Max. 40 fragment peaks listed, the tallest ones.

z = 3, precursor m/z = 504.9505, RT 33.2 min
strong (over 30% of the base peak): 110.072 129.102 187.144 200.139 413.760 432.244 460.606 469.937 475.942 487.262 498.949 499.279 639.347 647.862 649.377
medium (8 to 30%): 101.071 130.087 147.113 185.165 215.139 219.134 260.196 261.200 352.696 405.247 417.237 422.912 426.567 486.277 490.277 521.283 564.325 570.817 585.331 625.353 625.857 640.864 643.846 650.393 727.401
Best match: FLPPSVAPAGQSLTK 60%; or none of these 40%
Peak assignments: y1 +K (147.113); y7 2+ (352.696); y10 2+ +VAP (486.277); y1-H2O (129.102); y1-NH3 (130.087); y11-NH3 2+ (521.283); precursor-H2O 3+ (498.949); precursor-NH3 3+ (499.279); imm(Q) (101.071)

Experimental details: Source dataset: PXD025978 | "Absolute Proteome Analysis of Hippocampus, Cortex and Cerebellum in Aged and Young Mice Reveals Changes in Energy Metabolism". The sample derives from Mus musculus. Experimental condition: strain: C57BL/10J; extract: SDS lysate, MED FASP LysC and trypsin digest. Digestion was done with trypsin. The spectra come from Q Exactive HF, and fragmentation was by HCD.